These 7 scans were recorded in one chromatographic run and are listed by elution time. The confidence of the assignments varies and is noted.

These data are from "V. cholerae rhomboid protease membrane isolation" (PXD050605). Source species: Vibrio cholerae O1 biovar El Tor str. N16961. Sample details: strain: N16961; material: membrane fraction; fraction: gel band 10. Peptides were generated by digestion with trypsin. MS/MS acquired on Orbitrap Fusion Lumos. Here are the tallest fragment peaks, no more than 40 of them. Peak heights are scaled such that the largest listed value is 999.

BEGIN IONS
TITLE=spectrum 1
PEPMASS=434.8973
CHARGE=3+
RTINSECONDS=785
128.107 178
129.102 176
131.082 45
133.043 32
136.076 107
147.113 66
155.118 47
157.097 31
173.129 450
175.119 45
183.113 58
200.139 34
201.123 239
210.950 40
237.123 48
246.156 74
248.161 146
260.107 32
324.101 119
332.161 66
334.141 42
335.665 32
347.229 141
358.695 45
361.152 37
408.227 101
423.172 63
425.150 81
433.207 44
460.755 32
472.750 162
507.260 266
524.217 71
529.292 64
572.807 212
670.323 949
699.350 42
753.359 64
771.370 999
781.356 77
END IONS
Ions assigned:
y1 +R 175.12
y2 +A 246.16
y7^2 358.70
y8^2 +V 408.23
y9^2 +E 472.75
y10^2 +L 529.29
y11^2 +S 572.81
y7-17 699.35
a2 131.08
Putative IDs: {"GTSLEVGGRAEAR": "90%"}

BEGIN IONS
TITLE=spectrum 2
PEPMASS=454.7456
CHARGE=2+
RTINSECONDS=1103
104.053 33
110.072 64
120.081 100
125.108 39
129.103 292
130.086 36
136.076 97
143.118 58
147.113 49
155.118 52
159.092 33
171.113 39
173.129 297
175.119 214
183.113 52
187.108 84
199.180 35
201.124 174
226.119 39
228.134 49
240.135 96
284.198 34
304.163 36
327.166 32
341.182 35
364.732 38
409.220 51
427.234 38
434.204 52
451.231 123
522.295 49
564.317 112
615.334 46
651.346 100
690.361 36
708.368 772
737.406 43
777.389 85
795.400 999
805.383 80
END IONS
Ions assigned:
y1 +R 175.12
y2 +E 304.16
y3 +F 451.23
y4 +L 564.32
y5 +S 651.35
y6 +G 708.37
y7 +S 795.40
b2 +LS 201.12
y3-17 434.20
y6-18 690.36
y7-18 777.39
b2-18 183.11
b3-18 240.14
b4-18 327.17
a2 173.13
immonium F 120.08
Putative IDs: {"LSGSLFER": "99%"}

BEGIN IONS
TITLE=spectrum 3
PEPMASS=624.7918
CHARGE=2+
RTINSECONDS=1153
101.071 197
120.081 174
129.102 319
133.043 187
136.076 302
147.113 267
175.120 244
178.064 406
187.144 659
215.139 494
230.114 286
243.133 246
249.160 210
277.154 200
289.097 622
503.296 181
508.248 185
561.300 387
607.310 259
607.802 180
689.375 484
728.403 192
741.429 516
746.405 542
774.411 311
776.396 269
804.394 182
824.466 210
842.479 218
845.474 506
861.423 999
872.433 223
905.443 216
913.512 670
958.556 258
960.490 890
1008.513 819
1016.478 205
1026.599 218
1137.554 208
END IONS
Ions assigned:
y1 +R 175.12
y4 +SLQ 503.30
y5 +W 689.38
y6 +D 804.39
y7 +G 861.42
y8 +V 960.49
b2 +C[Carbamidomethyl]Q 289.10
a1 133.04
immonium Q 101.07
Putative IDs: {"C[Carbamidomethyl]QVGDWSLQR": "99%"}
Probable second peptide in the scan: LRVSVADTALVDQDKLK [z=3] - y1 147.11, b7 741.43, y6 746.41, b8 842.48, y7 845.47, b9 913.51, y8 958.56, b10 1026.60

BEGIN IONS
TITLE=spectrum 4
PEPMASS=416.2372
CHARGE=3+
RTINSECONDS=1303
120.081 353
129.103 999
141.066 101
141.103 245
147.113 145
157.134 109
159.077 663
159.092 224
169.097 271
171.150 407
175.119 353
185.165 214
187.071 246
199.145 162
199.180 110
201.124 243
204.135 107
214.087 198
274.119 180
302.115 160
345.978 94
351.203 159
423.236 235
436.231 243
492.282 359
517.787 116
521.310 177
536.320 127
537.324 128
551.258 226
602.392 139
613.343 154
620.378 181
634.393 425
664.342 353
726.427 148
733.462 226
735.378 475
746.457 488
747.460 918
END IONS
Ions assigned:
y1 +R 175.12
y5 613.34
y6 +L 726.43
immonium F 120.08
Putative IDs: {"FM[Oxidation]LILSTLHR": "90%"}

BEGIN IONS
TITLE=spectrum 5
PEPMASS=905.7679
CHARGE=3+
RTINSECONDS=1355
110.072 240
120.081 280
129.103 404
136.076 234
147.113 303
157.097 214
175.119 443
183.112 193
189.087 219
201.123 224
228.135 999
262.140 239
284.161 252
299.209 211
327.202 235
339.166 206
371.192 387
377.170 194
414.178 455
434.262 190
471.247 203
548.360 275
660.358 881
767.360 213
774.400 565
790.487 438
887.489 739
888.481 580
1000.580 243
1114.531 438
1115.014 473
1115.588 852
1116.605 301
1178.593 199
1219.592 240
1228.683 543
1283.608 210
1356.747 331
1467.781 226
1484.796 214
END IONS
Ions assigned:
y1 +K 147.11
y2 +D 262.14
y3 +D 377.17
y6 +YNI 767.36
y19^2 1114.53
b2 +TS 189.09
y1-18 129.10
b3-18 284.16
b4-18 371.19
immonium F 120.08
immonium Y 136.08
Putative IDs: {"TSISVPDSDRQWLSAGFTYNIDDK": "90%"}
Probable second peptide in the scan: GVAVQQLDILNPESSLK [z=2] - b2 157.10, b3 228.14, b4 327.20, y4 434.26, y6 660.36, y7 774.40, y8 887.49, y11 1228.68, y12 1356.75, y13 1484.80

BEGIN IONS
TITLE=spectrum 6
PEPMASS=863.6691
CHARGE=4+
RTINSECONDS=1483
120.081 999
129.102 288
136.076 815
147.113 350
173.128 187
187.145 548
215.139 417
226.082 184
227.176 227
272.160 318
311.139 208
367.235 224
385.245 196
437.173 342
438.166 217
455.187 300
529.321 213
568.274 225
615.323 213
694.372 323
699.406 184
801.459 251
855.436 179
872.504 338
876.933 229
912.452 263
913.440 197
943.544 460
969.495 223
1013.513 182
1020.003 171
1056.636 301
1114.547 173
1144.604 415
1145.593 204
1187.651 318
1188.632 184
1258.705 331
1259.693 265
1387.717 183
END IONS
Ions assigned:
y1 +K 147.11
y7 801.46
y8 +A 872.50
y9 +A 943.54
y10 +L 1056.64
y11 +M 1187.65
y12 +A 1258.71
y13 +E 1387.72
y13^2 694.37
y16^2 +SDY 876.93
y17^2 +A 912.45
y1-18 129.10
b2-18 226.08
b4-18 455.19
b5-18 568.27
int. TI-28 187.15
int. TI 215.14
int. IAS 272.16
int. YF 311.14
immonium F 120.08
immonium Y 136.08
Putative IDs: {"ENQTIYFAFDNATIASDYEAMLAAHAAYLVK": "90%"}

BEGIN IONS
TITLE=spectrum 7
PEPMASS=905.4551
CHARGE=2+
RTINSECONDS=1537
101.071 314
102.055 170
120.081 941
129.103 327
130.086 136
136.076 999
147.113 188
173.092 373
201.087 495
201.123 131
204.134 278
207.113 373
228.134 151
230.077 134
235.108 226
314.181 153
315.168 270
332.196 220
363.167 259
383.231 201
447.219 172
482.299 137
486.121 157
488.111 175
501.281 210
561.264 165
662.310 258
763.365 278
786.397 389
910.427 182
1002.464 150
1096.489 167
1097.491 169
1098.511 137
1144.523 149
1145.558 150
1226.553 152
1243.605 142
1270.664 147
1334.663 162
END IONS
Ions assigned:
y1 +K 147.11
y13 1334.66
b2 +SF 235.11
b3 +Q 363.17
y1-18 129.10
y1-17 130.09
a2 207.11
immonium Q 101.07
immonium E 102.06
immonium F 120.08
Putative IDs: {"SFQIGSDNGEAVMLTLK": "35%", "SFQIGADNGEAVM[Oxidation]LTLK": "20%"}
Different peptides fit this precursor.